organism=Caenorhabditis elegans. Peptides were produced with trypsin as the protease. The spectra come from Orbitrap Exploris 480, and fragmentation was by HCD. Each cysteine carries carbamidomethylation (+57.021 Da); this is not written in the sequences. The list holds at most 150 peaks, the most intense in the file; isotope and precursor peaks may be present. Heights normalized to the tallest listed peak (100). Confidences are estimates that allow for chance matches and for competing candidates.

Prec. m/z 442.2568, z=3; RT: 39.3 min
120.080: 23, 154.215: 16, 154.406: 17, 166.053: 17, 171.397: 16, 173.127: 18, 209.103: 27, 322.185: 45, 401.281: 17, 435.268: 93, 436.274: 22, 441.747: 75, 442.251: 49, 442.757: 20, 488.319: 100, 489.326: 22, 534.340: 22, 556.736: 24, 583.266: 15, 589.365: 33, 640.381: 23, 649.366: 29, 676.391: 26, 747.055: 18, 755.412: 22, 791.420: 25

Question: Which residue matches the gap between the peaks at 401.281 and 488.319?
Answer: The step is 87.038; serine (S) has residue mass 87.032 and matches it.

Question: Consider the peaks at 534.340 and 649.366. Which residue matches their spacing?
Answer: The residue mass of aspartate (D) is 115.027, which matches the gap of 115.026.

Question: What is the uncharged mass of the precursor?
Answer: It is 1323.749 Da, since (m/z − 1.00728) × 3 gives that value.

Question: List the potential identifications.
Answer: HALIVDSTSLIR (firm, 99%)

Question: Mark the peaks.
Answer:
ion	m/z
b2	209.103
b3	322.185
y3	401.281
b4	435.268
b4+i	436.274
y4	488.319
y4+i	489.326
b5	534.340
y5	589.365
b6	649.366
y6	676.391
y7	791.420

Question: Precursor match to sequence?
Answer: Calculated m/z: 442.2576; error: -1.9 ppm.

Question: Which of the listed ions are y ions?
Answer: y3, y4, y5, y6 and y7.